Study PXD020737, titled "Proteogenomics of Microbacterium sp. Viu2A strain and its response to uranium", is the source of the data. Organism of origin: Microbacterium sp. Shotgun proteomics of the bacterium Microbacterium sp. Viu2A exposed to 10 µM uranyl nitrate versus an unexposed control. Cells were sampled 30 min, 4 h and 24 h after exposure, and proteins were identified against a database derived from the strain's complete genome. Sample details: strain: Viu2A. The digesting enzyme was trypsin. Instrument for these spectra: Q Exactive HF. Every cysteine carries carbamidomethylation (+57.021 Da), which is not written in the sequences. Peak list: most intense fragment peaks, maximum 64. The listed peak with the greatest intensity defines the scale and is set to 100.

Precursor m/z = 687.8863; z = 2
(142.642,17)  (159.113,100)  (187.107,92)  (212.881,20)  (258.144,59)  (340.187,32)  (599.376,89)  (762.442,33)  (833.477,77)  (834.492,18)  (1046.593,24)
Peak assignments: a2 (159.11); b2 (187.11); b3 (258.14); int(PLE) (340.19); y5 (599.38); y6 (762.44); y7 (833.48); y9 (1046.59)
Peptide call: SVAANVAYPLELK, 99%
PTMs: none | Chemical formula: C63H103N15O19 | Calculated monoisotopic mass: 1373.7555 Da | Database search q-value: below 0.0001 | Neutral mass: 1373.758 Da